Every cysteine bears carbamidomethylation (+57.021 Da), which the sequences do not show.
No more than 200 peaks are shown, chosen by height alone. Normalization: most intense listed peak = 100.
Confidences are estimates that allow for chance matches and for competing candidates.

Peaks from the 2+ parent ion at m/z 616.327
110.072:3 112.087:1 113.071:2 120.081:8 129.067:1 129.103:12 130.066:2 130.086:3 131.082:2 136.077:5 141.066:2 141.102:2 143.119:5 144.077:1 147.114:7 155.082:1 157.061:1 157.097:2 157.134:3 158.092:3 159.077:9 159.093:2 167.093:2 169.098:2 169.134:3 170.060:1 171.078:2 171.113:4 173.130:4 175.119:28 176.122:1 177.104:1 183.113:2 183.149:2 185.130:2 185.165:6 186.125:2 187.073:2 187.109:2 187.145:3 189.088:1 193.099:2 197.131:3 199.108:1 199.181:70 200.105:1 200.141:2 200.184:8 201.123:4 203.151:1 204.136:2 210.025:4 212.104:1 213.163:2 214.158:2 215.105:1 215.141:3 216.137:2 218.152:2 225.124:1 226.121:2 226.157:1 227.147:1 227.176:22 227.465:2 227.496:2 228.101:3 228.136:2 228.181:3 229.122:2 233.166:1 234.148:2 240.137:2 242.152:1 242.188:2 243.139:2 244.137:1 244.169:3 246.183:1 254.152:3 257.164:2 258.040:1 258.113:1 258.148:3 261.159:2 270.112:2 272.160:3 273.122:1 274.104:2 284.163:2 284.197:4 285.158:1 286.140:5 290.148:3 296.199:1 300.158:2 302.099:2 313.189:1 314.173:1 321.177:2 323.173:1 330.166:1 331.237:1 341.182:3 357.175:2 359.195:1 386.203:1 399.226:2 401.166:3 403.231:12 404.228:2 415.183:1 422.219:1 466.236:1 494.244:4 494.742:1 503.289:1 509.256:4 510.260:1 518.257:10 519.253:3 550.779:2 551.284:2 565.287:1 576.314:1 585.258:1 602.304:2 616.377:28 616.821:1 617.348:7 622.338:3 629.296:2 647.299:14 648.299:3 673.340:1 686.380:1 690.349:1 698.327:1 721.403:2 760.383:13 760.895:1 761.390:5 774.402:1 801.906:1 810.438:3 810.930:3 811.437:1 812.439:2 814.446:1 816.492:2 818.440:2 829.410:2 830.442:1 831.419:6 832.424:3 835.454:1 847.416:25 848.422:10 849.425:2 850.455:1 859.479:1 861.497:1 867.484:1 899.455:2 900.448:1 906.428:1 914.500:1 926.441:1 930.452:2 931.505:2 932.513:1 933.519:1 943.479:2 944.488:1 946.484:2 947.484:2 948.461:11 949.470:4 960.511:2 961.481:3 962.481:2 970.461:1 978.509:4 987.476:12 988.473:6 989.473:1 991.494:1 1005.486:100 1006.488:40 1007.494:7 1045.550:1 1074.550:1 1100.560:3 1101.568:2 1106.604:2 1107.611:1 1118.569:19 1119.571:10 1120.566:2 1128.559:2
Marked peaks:
y1 +R 175.12
y2 +D 290.15
y3 +I 403.23
y4 +D 518.26
y5 +E 647.30
y6 +L 760.38
y7 +S 847.42
y8 +T 948.46
y9 +G 1005.49
y10 +L 1118.57
b2 +IL 227.18
b3 +G 284.20
y1-NH3 158.09
y2-NH3 273.12
y3-NH3 386.20
y7-H2O 829.41
y8-H2O 930.45
y9-H2O 987.48
y9-H2O(2+) 494.24
y10-H2O 1100.56
y10-H2O(2+) 550.78
a2 199.18
internal-GT-CO 131.08
internal-GT-H2O 141.07
internal-LG-CO 143.12
internal-GT 159.08
internal-TS-H2O 171.08
internal-LG 171.11
internal-SL-CO 173.13
internal-SL-H2O 183.11
internal-TS 189.09
internal-SL 201.12
internal-LGT-H2O 254.15
internal-LGT 272.16
internal-SLE 330.17
internal-LGTS 359.20
immonium R-NH3 112.09
y1+i 176.12
a2+i 200.18
y9-H2O(2+)+i 494.74
y10-H2O(2+)+i 551.28
y5+i 648.30
y6+i 761.39
y7+i 848.42
y7+2i 849.43
y8+i 949.47
y9-H2O+i 988.47
y9-H2O+2i 989.47
y9+i 1006.49
y9+2i 1007.49
y10-H2O+i 1101.57
y10+i 1119.57
y10+2i 1120.57
Sequence: ILGTSLEDIDR
Conf.: confident, 99%
Modifications: none
Elemental formula: C52H90N14O20
Theoretical neutral mass: 1230.6456 Da
Intensity explained: 61%
Bond coverage: 10 of 10
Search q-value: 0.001
Precursor neutral mass: 1230.639 Da
Stretches of unproven order: none

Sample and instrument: The digest was prepared with trypsin. Acquisition: HCD on Q Exactive HF.